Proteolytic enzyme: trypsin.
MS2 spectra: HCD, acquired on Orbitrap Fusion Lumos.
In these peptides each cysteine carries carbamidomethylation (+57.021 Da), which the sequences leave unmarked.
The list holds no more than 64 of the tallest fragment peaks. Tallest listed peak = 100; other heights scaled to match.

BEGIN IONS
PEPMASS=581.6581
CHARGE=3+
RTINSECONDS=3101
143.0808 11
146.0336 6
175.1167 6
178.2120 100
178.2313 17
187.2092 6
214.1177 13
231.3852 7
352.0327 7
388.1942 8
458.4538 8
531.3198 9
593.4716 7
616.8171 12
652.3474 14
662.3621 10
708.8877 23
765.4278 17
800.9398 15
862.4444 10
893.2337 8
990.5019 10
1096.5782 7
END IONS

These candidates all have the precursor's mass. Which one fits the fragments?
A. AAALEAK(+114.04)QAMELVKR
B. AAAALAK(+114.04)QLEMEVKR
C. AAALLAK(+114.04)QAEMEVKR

It is C, AAALLAK(+114.04)QAEMEVKR. Ion matches (b and y): 6 for A, 7 for B and 12 for C.

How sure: 99%
Identified fragments: b2 (143.0808), y1 (175.1167), b3 (214.1177), y4 (531.3198), y9++ (616.8171), y10++ (652.3474), y5 (662.3621), y11++ (708.8877), y12++ (765.4278), y13++ (800.9398), y7 (862.4444), y8 (990.5019)